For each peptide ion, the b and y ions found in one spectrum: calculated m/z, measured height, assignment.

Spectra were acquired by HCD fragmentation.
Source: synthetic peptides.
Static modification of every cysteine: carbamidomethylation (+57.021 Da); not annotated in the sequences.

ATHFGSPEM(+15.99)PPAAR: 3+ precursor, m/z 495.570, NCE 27
  511.299 [1000] y5
  827.368 [284] b8
  256.153 [240] y5++
  601.273 [220] b6
  414.246 [192] y4
  486.234 [142] y9++
  414.188 [109] b8++
  349.666 [99] b7++
  487.705 [99] b9++
  658.334 [94] y6
  974.404 [79] b9
  329.671 [78] y6++
  310.151 [53] b3
  442.718 [39] y8++
  457.219 [36] b4
  514.241 [20] b5
  207.627 [19] y4++
  317.193 [17] y3
  175.119 [15] y1
  698.326 [14] b7
  787.377 [11] y7
  246.156 [3] y2
  173.092 [2] b2

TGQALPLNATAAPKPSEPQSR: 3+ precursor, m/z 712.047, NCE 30
  832.442 [1000] y16++
  358.172 [240] b4
  287.135 [195] b3
  1025.537 [168] y9
  888.984 [148] y17++
  924.502 [132] y18++
  471.256 [95] b5
  800.390 [85] y7
  487.262 [70] y4
  727.373 [67] y14++
  1096.575 [47] y10
  159.076 [40] b2
  1167.612 [32] y11
  783.915 [30] y15++
  568.309 [27] b6
  824.439 [27] b17++
  1268.659 [27] y12
  670.352 [24] y13++
  634.833 [20] y12++
  513.272 [16] y9++
  584.309 [11] y11++
  703.337 [10] y6
  175.119 [10] y1
  1339.696 [10] y13
  928.485 [9] y8
  1453.739 [7] y14
  548.791 [7] y10++
  980.510 [6] b20++
  400.698 [5] y7++
  988.532 [5] y19++
  262.151 [5] y2
  616.305 [5] y5
  681.393 [4] b7

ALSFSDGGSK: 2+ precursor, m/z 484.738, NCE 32
  784.347 [1000] y8
  550.247 [368] y6
  185.128 [327] b2
  348.188 [251] y4
  697.315 [222] y7
  463.215 [90] y5
  272.160 [52] b3
  147.113 [50] y1
  291.166 [45] y3
  234.145 [45] y2
  897.431 [20] y9
  449.219 [6] y9++

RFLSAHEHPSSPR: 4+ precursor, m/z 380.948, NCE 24
  272.148 [1000] y5++
  489.749 [493] b8++
  446.236 [423] y4
  841.432 [277] b7
  543.289 [208] y5
  359.204 [196] y3
  473.728 [173] y8++
  304.177 [110] b2
  552.763 [108] y10++
  575.330 [102] b5
  417.261 [101] b3
  504.293 [91] b4
  421.219 [88] b7++
  316.155 [81] y8+++
  272.172 [79] y2
  712.389 [75] b6
  356.698 [69] b6++
  680.347 [55] y6
  509.247 [51] y9++
  326.835 [46] b8+++
  175.119 [43] y1
  809.390 [24] y7
  388.197 [20] b10+++
  340.677 [19] y6++
  405.199 [17] y7++
  368.844 [16] y10+++

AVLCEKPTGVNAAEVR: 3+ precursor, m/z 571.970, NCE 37
  1013.537 [1000] y10
  659.347 [507] y6
  171.113 [471] b2
  274.187 [397] y2
  474.267 [308] y4
  545.304 [296] y5
  175.119 [194] y1
  571.320 [150] y11++
  815.437 [149] y8
  507.272 [122] y10++
  403.230 [115] y3
  916.485 [111] y9
  715.856 [108] y13++
  772.398 [89] y14++
  284.197 [77] b3
  956.487 [71] b9
  758.416 [44] y7
  1270.675 [43] y12
  1141.632 [40] y11
  798.418 [32] b7
  444.228 [31] b4
  273.156 [23] y5++
  701.365 [21] b6
  899.466 [19] b8
  635.841 [15] y12++
  1055.555 [14] b10
  620.821 [11] b12++
  573.270 [11] b5

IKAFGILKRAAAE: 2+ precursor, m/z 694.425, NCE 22
  573.835 [1000] y11++
  620.898 [705] b12++
  585.380 [561] b11++
  1146.663 [487] y11
  637.883 [434] y12++
  148.060 [309] y1
  928.557 [309] y9
  242.186 [305] b2
  758.452 [301] y7
  1075.626 [299] y10
  645.368 [231] y6
  630.397 [168] b6
  219.098 [143] y2
  538.317 [137] y10++
  871.576 [135] b8
  549.861 [109] b10++
  517.273 [106] y5
  313.223 [102] b3

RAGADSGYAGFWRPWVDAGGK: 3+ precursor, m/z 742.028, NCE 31
  946.945 [1000] b17++
  332.193 [628] y4
  261.156 [390] y3
  147.113 [360] y1
  471.231 [342] b5
  204.134 [284] y2
  1039.485 [251] b20++
  698.331 [244] b13++
  615.284 [143] b7
  982.464 [129] b18++
  778.348 [126] b8
  829.420 [124] y8
  906.406 [113] b10
  688.349 [105] y12++
  849.385 [94] b9
  447.220 [88] y5
  546.288 [81] y6
  889.432 [57] b16++
  732.367 [57] y7
  1171.601 [55] y10
  659.838 [50] y11++
  1034.487 [45] y20++

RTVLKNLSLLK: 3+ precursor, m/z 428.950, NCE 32
  470.309 [1000] b4
  147.113 [771] y1
  357.224 [755] b3
  598.404 [601] b5
  260.197 [486] y2
  687.440 [414] y6
  460.313 [414] y4
  573.397 [244] y5
  356.727 [236] b6++
  373.281 [138] y3
  712.446 [122] b6
  456.785 [102] b8++
  413.269 [99] b7++
  258.156 [94] b2
  513.327 [84] b9++
  815.535 [82] y7
  825.531 [51] b7
  408.271 [43] y7++
  912.562 [37] b8

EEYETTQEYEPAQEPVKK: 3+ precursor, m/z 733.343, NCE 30
  896.520 [1000] y8
  448.764 [485] y8++
  824.415 [418] y14++
  471.329 [343] y4
  259.092 [285] b2
  773.891 [260] y13++
  1025.563 [213] y9
  970.468 [209] y16++
  1188.626 [202] y10
  888.936 [198] y15++
  1317.668 [123] y11
  723.367 [117] y12++
  799.467 [98] y7
  275.208 [96] y2
  659.338 [90] y11++
  147.113 [89] y1
  422.156 [74] b3
  600.372 [68] y5
  728.430 [65] y6
  1010.395 [57] b8
  594.817 [55] y10++
  551.198 [30] b4
  881.352 [30] b7
  513.285 [22] y9++

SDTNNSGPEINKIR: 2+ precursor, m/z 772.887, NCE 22
  671.857 [1000] y12++
  926.542 [208] y8
  1013.574 [158] y9
  869.520 [141] y7
  175.119 [105] y1
  530.341 [99] y4
  621.333 [95] y11++
  619.232 [83] b6
  288.203 [80] y2
  564.312 [72] y10++
  532.200 [71] b5
  1127.617 [39] y10
  643.425 [29] y5
  729.371 [25] y13++
  1370.655 [24] b13
  416.298 [23] y3

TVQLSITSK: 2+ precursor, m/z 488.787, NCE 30
  776.451 [1000] y7
  648.393 [505] y6
  201.123 [492] b2
  535.309 [427] y5
  335.193 [363] y3
  329.182 [197] b3
  234.145 [127] y2
  448.277 [92] y4
  147.113 [47] y1
  388.729 [34] y7++
  875.520 [33] y8
  442.266 [32] b4
  438.263 [29] y8++
  268.158 [13] y5++

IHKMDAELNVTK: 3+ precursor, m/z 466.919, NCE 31
  248.160 [1000] y2
  574.356 [877] y5
  643.332 [857] y11++
  461.272 [681] y4
  251.150 [542] b2
  1020.503 [531] y9
  147.113 [501] y1
  574.803 [343] y10++
  825.392 [341] b7
  703.398 [330] y6
  774.436 [264] y7
  347.229 [230] y3
  413.200 [222] b7++
  889.463 [217] y8
  510.286 [166] b4
  313.160 [162] b5++
  625.313 [158] b5
  526.763 [158] b9++
  1052.519 [153] b9
  469.742 [141] b8++
  379.245 [110] b3
  696.350 [102] b6
  348.679 [101] b6++
  1148.598 [99] y10
  938.476 [88] b8
  287.682 [40] y5++